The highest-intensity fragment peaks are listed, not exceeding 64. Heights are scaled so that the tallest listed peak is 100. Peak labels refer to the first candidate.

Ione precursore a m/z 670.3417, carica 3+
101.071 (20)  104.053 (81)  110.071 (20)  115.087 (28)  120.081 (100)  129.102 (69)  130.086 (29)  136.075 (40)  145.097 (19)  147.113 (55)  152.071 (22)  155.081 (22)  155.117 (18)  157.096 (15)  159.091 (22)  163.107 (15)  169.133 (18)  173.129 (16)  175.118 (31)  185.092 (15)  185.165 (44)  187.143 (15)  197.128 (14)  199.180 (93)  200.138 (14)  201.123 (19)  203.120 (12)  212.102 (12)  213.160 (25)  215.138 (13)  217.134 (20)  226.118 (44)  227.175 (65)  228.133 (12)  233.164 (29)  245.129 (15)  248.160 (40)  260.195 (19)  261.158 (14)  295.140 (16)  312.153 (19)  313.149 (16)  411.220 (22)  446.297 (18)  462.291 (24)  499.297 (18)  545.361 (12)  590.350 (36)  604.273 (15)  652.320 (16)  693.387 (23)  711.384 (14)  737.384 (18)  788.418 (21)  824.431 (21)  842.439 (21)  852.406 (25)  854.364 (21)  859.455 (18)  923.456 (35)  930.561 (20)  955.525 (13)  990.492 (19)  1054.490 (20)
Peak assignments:
imm M	104.053
y1-H2O	129.102
y1-NH3	130.086
y1	147.113
a2	199.180
int(AGP)	226.118
b2	227.175
y2	248.160
int(AGPS)	313.149
y4	462.291
y6	590.350
b8-H2O	693.387
y7	737.384
y8-CH4SO	788.418
b9-H2O	824.431
b9	842.439
y8	852.406
y9-CH4SO	859.455
y9	923.456
b10	955.525
y10-CH4SO	990.492
y10	1054.490
Peptide call: ILAGPSATMLMADM(ox)GATITK
Confidence in the match: 99%
Modifications: oxidation on M14
Chemical formula: C85H149N21O28S3
Error: -0.5 ppm
Share of listed intensity explained: 47%
Bond coverage: 10 of 19
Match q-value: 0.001

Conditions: The biological source of the sample is Prorocentrum donghaiense. Sample details: material: cells (field phytoplankton); setting: coastal sea, dinoflagellate bloom area; extract: tryptic peptides, high-pH reversed-phase fraction. The proteins underwent trypsin digestion. Spectra from Q Exactive HF, fragmentation method HCD.